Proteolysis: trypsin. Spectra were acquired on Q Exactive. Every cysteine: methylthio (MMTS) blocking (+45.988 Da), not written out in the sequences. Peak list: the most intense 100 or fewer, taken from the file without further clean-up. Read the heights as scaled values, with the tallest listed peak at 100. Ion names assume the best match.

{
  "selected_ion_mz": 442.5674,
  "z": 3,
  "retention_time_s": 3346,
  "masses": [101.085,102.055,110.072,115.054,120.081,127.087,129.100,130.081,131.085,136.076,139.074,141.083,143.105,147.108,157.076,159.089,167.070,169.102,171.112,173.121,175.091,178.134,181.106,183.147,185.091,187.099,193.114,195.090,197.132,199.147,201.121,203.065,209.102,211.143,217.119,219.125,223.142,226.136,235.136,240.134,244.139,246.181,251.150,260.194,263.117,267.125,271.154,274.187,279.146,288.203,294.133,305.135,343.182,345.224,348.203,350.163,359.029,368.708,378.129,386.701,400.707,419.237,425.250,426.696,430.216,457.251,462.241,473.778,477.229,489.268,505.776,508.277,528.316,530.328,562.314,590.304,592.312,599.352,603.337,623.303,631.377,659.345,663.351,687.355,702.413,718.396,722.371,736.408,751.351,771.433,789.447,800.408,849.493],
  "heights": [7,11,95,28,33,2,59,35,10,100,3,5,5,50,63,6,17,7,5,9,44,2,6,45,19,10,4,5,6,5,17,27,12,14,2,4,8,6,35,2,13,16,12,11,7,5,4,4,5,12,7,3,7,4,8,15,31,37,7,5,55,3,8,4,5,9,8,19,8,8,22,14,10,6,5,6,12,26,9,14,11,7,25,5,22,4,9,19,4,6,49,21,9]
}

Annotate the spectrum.
imm H = 110.072, b2 = 203.065, y2 = 260.194, int(PLH) = 348.203, y7-64^2 = 368.708, y7^2 = 400.707, int(PLHA) = 419.237, y8-64^2 = 425.250, y8^2 = 457.251, y9-64^2 = 473.778, y9^2 = 505.776, b5-18 = 508.277, y5-64 = 528.316, y10^2 = 562.314, b11^2 = 590.304, y5 = 592.312, y6-64 = 599.352, b6 = 663.351, y7-64 = 736.408, y7 = 800.408, y8-64 = 849.493

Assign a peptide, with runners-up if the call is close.
1) SDIPLHANAM(+15.99)LK, confident